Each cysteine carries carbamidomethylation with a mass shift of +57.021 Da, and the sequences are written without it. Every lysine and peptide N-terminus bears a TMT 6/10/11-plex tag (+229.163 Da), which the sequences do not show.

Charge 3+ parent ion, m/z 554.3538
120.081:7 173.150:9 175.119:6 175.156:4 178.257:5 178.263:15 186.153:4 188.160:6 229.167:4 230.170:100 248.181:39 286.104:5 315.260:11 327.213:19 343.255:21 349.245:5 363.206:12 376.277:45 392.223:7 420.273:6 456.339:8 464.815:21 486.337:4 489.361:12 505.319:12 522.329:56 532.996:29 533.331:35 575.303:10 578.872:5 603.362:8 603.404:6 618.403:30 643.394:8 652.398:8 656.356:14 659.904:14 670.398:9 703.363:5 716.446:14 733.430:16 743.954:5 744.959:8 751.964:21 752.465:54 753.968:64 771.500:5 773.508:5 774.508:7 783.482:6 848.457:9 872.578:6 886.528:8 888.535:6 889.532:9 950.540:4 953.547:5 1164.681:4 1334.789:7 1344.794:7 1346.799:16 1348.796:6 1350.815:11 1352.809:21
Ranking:
1. LIKDDIEK [very high]
Molecular formula: C67[13C]12H136N13[15N]3O21; Calculated monoisotopic mass: 1660.0380 Da; Precursor error: +1.0 ppm; Bond coverage: 7 of 7; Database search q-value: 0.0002; Precursor neutral mass: 1660.040 Da; Order not fixed by the main ion series: none
Assigned peaks: cleaved tag (230.170), a1+ (315.260), b1+ (343.255), y1+ (376.277), b2+ (456.339), b4++ (464.815), y2+ (505.319), b5++ (522.329), b6++ (578.872), y6++ (603.362), y3+ (618.403), b7++ (643.394), y7++ (659.904), y4+ (733.430), y5+ (848.457)

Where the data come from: The sample was obtained from Cricetulus griseus. Sample conditions: tmt channels: CHO-K1-IgG cells, CHL-YN-IgG cells, lung tissue (triplicates); fraction: 12. enzyme=trypsin. Fragmentation was carried out by HCD, with Orbitrap Fusion Lumos as the instrument.